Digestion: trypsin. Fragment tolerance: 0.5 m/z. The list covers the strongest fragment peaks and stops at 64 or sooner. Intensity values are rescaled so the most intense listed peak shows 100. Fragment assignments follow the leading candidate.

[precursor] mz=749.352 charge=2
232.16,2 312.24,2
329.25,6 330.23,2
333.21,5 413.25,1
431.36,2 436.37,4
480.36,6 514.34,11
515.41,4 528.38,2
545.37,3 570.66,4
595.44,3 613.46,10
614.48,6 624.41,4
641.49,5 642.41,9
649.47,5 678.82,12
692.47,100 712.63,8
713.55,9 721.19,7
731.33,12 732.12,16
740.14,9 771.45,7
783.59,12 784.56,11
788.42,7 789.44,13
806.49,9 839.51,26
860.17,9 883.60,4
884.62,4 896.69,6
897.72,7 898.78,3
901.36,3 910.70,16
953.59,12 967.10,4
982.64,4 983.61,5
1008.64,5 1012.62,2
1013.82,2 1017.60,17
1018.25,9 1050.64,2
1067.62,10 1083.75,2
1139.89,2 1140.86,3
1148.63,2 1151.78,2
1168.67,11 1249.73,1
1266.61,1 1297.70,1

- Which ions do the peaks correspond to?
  {"232.16": "y2 +GR", "333.21": "y3 +T", "480.36": "y4 +F", "595.44": "y5 +D", "692.47": "y6 +P", "839.51": "y7 +F", "953.59": "y8 +N", "1067.62": "y9 +N", "1168.67": "y10 +T", "649.47": "y11++ +E", "431.36": "b4", "545.37": "b5 +N", "806.49": "b7 +NF", "1266.61": "b11", "312.24": "b3-H2O", "528.38": "b5-NH3", "641.49": "b6-H2O", "642.41": "b6-NH3", "788.42": "b7-H2O", "789.44": "b7-NH3", "1148.63": "b10-NH3"}

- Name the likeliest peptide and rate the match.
  LSETNNFPDFTGR
Probability: 99%